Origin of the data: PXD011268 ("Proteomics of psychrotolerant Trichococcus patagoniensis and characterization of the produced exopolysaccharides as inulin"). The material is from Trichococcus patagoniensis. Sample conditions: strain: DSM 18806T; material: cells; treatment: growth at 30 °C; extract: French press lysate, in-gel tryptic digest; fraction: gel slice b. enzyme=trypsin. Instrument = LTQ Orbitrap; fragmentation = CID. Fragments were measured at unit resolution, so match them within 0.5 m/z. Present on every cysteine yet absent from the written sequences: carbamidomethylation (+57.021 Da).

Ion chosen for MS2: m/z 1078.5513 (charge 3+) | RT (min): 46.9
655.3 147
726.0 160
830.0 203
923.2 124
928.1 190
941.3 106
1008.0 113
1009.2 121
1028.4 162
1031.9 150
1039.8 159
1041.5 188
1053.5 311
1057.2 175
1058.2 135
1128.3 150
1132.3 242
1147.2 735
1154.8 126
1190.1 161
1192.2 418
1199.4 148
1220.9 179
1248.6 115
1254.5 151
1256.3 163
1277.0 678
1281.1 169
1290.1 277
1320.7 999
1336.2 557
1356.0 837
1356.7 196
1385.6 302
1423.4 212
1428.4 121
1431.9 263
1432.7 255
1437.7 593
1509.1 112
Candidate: GGFTTVCAM[Oxidation]PNLNPVPDTADKFAAIQQLIK
Posterior probability: 90%
Theoretical neutral mass: 3232.6261 Da | Explained intensity: 26% | Bond coverage: 8 of 29 | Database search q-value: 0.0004 | Taxon: Trichococcus patagoniensis | Precursor neutral mass: 3232.632 Da | Residues the ladder does not order: G1-T5, P10-N11, L12-N13, P14-V15, P16-K30
Annotation:
y21^2+ 1147.2
y24^2+ 1336.2
y25^2+ 1385.6
y15^2+ 830.0
y17^2+ 928.1
y19^2+ 1041.5
y22^2+ 1220.9
y23^2+ 1256.3
b12-NH3 1248.6
b9 941.3